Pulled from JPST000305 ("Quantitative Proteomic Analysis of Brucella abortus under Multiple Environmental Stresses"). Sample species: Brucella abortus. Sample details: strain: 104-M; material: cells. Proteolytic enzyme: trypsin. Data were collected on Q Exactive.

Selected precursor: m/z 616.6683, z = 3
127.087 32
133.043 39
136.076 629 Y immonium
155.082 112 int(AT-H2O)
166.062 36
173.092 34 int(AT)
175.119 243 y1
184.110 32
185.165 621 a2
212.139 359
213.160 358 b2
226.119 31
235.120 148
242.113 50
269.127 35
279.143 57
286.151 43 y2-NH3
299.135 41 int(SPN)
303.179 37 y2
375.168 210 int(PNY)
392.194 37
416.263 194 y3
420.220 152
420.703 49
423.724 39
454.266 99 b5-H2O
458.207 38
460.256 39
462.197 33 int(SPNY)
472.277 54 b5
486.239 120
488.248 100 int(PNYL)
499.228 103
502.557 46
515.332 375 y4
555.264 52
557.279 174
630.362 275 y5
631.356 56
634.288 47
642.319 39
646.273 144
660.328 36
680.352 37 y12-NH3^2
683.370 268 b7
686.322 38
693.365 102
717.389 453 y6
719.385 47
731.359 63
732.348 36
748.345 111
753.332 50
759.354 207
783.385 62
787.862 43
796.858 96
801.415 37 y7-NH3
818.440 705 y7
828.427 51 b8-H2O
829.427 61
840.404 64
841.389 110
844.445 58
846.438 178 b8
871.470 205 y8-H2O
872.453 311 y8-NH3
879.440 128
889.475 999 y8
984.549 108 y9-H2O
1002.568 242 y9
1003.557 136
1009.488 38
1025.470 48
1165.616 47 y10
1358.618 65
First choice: IVATSPNYLATSDVLQR
Est. probability: 99%
Formula: C81H134N22O27; Error: +2.3 ppm; Explained intensity: 67%; Bond coverage: 12 of 16; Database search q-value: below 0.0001; Measured neutral mass: 1846.983 Da; Residues whose order the peaks leave open: I1-V2, A3-S5, P6-N7